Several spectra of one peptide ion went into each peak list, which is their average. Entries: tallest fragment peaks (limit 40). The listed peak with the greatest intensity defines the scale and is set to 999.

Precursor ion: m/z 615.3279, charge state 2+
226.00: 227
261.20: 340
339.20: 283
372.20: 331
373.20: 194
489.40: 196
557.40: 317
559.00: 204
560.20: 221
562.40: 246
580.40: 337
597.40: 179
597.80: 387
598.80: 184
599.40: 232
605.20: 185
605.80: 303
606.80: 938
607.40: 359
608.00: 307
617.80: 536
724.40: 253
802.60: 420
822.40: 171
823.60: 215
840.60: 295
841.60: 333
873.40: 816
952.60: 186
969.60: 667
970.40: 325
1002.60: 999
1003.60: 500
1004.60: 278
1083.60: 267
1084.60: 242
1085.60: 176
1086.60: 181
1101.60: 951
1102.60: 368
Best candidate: KVEANQAVENK
Confidence: 99%
Formula: C51H88N16O19 | Calculated monoisotopic mass: 1228.6412 Da | Matched intensity: 50% | Order taken from the database: N5-A7
What each peak is: 261.20 y2 +NK, 489.40 y4 +VE, 802.60 y7 +NQA, 873.40 y8 +A, 1002.60 y9 +E, 1101.60 y10 +V, 840.60 b8, 969.60 b9 +E, 1083.60 b10 +N, 339.20 b3-H2O, 724.40 b7-NH3, 823.60 b8-NH3, 952.60 b9-NH3, 970.40 b9 isotope, 1003.60 y9 isotope, 1102.60 y10 isotope

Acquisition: The sample analysed here came from Danio rerio. Fragmentation mode: CID. Fragments were measured at unit resolution, so match them within 0.5 m/z.